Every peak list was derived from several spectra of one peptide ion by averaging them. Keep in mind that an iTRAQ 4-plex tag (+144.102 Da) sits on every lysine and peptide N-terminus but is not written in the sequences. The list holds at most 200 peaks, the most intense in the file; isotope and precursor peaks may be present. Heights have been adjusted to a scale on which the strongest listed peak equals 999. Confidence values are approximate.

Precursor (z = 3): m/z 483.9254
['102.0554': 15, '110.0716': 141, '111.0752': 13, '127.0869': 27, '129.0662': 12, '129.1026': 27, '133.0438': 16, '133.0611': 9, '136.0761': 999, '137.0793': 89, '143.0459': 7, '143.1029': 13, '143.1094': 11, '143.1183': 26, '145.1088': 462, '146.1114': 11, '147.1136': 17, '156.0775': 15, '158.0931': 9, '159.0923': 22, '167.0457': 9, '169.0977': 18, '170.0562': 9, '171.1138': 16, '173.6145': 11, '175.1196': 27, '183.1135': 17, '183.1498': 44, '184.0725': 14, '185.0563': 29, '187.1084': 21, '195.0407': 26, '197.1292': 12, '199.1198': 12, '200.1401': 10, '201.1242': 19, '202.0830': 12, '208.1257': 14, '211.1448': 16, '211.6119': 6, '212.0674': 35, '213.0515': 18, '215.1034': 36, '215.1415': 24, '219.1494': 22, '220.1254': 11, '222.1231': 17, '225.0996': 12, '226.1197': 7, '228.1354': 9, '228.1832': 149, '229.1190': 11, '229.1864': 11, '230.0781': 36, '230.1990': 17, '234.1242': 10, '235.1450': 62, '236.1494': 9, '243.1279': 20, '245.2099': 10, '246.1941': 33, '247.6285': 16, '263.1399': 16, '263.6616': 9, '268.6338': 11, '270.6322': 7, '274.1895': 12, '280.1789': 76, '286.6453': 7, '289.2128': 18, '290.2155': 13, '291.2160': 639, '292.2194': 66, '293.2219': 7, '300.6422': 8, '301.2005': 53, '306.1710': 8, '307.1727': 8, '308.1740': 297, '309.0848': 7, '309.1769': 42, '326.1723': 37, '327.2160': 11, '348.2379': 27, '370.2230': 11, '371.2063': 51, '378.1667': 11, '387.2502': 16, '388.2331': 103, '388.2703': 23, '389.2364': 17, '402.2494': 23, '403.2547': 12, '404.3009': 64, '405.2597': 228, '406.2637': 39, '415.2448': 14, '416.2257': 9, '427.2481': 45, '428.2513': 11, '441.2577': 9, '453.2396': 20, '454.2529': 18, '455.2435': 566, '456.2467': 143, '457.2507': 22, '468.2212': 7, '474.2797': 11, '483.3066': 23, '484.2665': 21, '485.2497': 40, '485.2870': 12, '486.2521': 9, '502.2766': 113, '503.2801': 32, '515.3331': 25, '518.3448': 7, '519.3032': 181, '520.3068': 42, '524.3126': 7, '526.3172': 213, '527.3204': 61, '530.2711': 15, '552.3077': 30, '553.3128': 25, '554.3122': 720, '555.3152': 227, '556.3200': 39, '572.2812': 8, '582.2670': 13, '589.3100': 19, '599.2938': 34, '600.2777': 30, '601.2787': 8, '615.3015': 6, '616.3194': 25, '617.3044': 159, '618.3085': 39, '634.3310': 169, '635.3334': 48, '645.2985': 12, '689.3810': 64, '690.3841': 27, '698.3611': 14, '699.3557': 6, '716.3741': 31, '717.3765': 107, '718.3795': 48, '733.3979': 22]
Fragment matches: 291.2160 y1 +K | 405.2597 y2 +N | 519.3032 y3 +N | 634.3310 y4 +D | 733.3979 y5 +V | 308.1740 b1 +Y | 455.2435 b2 +F | 554.3122 b3 +V | 717.3765 b4 +Y | 274.1895 y1-NH3 | 387.2502 y2-H2O | 388.2331 y2-NH3 | 502.2766 y3-NH3 | 616.3194 y4-H2O | 617.3044 y4-NH3 | 716.3741 y5-NH3 | 280.1789 a1 | 427.2481 a2 | 526.3172 a3 | 689.3810 a4 | 187.1084 internal VD-CO | 202.0830 internal DN-CO | 215.1034 internal VD | 230.0781 internal DN | 235.1450 internal VY-CO | 263.1399 internal VY | 378.1667 internal YVD | 136.0761 Y immonium | 145.1088 tag ion | 137.0793 Y immonium iso1 | 146.1114 tag ion iso1 | 236.1494 internal VY-CO iso1 | 292.2194 y1 iso1 | 293.2219 y1 iso2 | 309.1769 b1 iso1 | 389.2364 y2-NH3 iso1 | 406.2637 y2 iso1 | 428.2513 a2 iso1 | 456.2467 b2 iso1 | 457.2507 b2 iso2 | 503.2801 y3-NH3 iso1 | 520.3068 y3 iso1 | 527.3204 a3 iso1 | 555.3152 b3 iso1 | 556.3200 b3 iso2 | 618.3085 y4-NH3 iso1 | 635.3334 y4 iso1 | 690.3841 a4 iso1 | 718.3795 b4 iso1
Putative IDs: {"YFVYVDNNK": "confident"}
Matched intensity: 76% | Backbone bonds with an ion: 8 of 8

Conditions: Biological source: Plasmodium falciparum. The spectra were recorded with HCD fragmentation.